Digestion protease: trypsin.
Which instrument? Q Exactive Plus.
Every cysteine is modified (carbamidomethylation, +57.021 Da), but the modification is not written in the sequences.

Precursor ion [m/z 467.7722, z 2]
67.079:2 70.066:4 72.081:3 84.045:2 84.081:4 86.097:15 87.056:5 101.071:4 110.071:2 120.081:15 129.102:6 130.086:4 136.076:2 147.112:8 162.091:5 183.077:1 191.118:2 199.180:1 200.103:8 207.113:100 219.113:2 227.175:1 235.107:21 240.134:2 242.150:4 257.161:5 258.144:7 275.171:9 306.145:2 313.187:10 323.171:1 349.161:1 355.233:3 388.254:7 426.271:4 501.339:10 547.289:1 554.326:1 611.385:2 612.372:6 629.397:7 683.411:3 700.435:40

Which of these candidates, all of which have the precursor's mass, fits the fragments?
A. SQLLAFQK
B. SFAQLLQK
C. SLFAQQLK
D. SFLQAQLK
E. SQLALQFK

Choice B (SFAQLLQK).

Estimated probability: 0.99
Fragment matches: 207.113 a2; 700.435 y6; 235.107 b2; 86.097 Imm-L/I; 120.081 Imm-F; 501.339 y4; 313.187 int(AQL); 275.171 y2; 147.112 y1; 200.103 int(AQ); 258.144 y2-NH3; 629.397 y5; 388.254 y3; 612.372 y5-NH3; 129.102 y1-H2O; 257.161 y2-H2O; 130.086 y1-NH3; 242.150 int(QL); 426.271 int(AQLL); 84.081 Imm-K-NH3; 101.071 Imm-Q; 355.233 int(QLL); 683.411 y6-NH3; 306.145 b3; 191.118 int(FA-CO); 84.045 Imm-Q-NH3; 219.113 int(FA); 547.289 b5; 227.175 int(LL); 199.180 int(LL-CO)